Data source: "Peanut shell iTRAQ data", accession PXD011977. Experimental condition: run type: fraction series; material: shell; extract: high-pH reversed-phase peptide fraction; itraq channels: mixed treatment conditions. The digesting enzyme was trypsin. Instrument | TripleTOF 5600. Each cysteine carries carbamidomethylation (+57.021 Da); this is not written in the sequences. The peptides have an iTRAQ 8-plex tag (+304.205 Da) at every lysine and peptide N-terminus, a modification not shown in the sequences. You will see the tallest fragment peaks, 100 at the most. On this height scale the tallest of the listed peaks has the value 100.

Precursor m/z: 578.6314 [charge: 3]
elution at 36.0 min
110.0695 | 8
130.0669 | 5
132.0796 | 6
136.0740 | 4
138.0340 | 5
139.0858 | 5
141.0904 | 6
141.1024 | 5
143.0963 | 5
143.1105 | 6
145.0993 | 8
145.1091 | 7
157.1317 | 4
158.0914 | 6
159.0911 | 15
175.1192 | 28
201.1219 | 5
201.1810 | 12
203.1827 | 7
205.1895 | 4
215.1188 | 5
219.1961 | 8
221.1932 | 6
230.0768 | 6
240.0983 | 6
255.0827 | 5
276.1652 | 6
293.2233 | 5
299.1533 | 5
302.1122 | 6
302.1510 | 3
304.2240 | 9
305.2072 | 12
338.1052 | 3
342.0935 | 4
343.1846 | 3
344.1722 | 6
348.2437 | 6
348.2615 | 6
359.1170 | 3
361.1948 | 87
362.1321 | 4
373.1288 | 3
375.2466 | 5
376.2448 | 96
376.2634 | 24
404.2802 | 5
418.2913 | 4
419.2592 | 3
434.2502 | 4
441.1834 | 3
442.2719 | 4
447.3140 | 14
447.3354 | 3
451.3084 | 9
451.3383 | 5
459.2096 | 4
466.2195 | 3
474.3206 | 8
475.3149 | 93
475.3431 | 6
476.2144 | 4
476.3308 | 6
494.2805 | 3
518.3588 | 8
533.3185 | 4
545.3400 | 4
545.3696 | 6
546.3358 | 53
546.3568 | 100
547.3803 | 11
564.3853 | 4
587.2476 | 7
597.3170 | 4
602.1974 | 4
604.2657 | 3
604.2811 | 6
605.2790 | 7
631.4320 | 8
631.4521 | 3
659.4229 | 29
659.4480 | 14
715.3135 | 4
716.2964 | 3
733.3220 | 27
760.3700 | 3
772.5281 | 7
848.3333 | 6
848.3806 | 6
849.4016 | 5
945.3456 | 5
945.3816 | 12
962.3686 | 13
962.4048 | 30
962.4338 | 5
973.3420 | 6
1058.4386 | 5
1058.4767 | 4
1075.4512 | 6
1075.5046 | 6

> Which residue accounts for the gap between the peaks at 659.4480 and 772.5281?
The gap comes to 113.0801. The residue that fits is leucine or isoleucine (L/I), residue mass 113.0841.

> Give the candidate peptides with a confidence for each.
AVALLNDEQDWR
Confidence: 99%
Close rivals: none in contention

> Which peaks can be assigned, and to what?
y1-NH3	158.0914
imm W	159.0911
y1	175.1192
int. ND	230.0768
int. DW	302.1122
intact tag	305.2072
y2-H2O	343.1846
y2-NH3	344.1722
a1	348.2615
int. NDE	359.1170
y2	361.1948
int. DEQ	373.1288
b1	376.2448
a2	447.3140
y3-NH3	459.2096
b2	475.3149
y3	476.2144
a3	518.3588
b3	546.3568
y4-NH3	587.2476
y4	604.2811
b4	659.4480
y5-H2O	715.3135
y5-NH3	716.2964
y5	733.3220
b5	772.5281
y6	848.3333
y7-NH3	945.3816
y7	962.4048
y8-NH3	1058.4386
y8	1075.5046

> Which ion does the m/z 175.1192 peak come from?
Ion: y1. m/z: 175.1192. Corresponds to the last residue (R), charge 1+.

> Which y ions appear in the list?
y1, y2, y3, y4, y5, y6, y7 and y8.

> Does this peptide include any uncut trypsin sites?
Missed sites: 0.